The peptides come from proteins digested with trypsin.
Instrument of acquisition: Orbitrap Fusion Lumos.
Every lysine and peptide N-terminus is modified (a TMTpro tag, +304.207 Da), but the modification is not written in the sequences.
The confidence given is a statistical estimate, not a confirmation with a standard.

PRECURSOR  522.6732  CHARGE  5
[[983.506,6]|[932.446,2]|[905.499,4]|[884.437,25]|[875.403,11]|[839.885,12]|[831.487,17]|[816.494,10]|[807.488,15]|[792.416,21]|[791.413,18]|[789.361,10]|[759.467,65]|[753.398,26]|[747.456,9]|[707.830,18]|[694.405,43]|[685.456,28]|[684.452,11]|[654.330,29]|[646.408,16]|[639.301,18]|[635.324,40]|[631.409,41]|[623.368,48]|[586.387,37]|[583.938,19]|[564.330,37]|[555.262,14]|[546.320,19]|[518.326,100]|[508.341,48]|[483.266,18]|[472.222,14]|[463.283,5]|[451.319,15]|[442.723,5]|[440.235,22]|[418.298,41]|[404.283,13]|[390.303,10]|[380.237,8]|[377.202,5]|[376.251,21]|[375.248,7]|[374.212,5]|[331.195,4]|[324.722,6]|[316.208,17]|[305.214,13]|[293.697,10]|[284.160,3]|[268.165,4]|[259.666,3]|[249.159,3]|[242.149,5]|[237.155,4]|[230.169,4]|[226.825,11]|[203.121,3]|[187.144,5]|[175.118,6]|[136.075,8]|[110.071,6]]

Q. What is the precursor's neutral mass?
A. 2608.330 Da, i.e. (m/z − 1.00728) × 5.

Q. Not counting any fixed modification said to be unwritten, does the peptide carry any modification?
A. No, none.

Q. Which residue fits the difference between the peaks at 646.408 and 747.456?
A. The gap amounts to 101.048; the matching residue is threonine (T) at residue mass 101.048.

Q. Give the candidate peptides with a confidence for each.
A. ILDTLATYHEQHRDEPGPGR (confidence 0.99)

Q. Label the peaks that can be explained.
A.
- 418.298: b1
- 583.938: y15³⁺
- 483.266: y5
- 639.301: y11²⁺
- 707.830: y12²⁺
- 646.408: b3
- 472.222: y12³⁺
- 305.214: whole tag
- 839.885: y14²⁺
- 875.403: y15²⁺
- 390.303: a1
- 789.361: y13²⁺
- 747.456: b4
- 136.075: imm Y
- 175.118: y1
- 110.071: imm H
Apparently also in the isolation window: APLVMVVDHQR, 3+, precursor 523.64. Ions: y3 440.235, y4 555.262, b3 586.387, y5 654.330, b4 685.456, y6 753.398, b5 816.494, y7 884.437, y8 983.506